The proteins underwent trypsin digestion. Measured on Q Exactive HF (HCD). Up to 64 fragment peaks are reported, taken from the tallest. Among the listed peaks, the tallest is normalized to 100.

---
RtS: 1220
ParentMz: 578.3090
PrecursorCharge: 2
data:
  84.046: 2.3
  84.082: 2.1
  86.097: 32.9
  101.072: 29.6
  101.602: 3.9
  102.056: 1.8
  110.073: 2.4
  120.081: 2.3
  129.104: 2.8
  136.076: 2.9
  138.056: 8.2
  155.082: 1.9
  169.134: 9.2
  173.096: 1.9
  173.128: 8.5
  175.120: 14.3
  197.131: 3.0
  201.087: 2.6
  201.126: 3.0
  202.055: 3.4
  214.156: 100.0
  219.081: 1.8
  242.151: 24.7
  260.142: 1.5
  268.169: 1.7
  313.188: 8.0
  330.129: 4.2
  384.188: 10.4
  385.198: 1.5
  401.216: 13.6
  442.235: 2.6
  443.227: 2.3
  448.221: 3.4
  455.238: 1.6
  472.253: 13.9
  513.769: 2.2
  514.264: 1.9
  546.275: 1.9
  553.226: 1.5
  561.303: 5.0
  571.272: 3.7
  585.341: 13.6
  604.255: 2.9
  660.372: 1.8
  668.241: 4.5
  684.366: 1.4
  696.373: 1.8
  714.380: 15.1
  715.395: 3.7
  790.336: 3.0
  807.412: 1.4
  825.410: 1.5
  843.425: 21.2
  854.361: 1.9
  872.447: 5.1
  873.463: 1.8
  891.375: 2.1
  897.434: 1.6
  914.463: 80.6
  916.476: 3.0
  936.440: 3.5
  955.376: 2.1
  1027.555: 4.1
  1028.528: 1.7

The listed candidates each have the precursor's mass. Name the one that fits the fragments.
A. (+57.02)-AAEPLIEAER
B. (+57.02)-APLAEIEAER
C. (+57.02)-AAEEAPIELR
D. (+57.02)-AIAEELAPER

Selected: D, (+57.02)-AIAEELAPER.

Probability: 85%
Interpreted peaks:
* 214.156 = a2
* 914.463 = y8
* 86.097 = imm L/I
* 101.072 = a1
* 242.151 = b2
* 843.425 = y7
* 714.380 = y6
* 175.120 = y1
* 472.253 = y4
* 401.216 = y3
* 585.341 = y5
* 384.188 = y3-NH3
* 313.188 = b3
* 330.129 = internal AEE
* 1027.555 = y9
* 571.272 = b5
* 201.087 = internal AE
* 442.235 = b4
* 84.046 = imm E-H2O
* 102.056 = imm E
* 696.373 = y6-H2O
* 897.434 = y8-NH3
* 825.410 = y7-H2O
* 684.366 = b6